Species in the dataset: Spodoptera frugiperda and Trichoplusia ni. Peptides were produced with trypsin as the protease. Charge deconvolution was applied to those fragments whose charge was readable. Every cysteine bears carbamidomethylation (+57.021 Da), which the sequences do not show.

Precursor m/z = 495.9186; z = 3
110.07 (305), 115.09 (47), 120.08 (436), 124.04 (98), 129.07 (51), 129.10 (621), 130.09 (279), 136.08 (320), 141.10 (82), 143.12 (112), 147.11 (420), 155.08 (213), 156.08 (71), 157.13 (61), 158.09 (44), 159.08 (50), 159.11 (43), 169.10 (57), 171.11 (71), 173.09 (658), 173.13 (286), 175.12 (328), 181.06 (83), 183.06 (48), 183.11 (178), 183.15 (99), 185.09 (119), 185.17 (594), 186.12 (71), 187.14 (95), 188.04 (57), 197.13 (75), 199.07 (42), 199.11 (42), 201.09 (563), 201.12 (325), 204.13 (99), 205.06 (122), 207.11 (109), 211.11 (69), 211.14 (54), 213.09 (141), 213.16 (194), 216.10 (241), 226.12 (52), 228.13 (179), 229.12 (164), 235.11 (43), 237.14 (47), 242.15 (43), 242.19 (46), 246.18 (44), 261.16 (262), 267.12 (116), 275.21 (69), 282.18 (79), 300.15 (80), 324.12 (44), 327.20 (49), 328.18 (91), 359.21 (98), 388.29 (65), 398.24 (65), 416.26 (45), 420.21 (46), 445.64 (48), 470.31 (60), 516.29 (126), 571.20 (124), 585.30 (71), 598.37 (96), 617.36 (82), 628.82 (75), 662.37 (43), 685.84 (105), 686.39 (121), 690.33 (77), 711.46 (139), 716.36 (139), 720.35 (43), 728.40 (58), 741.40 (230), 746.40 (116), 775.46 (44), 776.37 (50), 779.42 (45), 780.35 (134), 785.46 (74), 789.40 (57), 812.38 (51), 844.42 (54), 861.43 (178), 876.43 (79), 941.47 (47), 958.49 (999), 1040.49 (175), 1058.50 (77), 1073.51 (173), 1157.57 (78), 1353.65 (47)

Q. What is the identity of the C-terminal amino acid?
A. K, that is, lysine.

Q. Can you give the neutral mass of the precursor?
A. Neutral mass: 1484.734 Da; formula: (m/z − 1.00728) × 3.

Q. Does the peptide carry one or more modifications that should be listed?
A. No.

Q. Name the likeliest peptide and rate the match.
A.
1. AEVLDPDENDLKK (confident)

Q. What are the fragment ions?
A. 147.11: y(1); 275.21: y(2); 388.29: y(3); 617.36: y(5); 746.40: y(6); 861.43: y(7); 958.49: y(8); 1073.51: y(9); 201.09: b(2); 300.15: b(3); 129.10: y(1)-H2O; 130.09: y(1)-NH3; 728.40: y(6)-H2O; 173.09: a(2); 571.20: int PDEND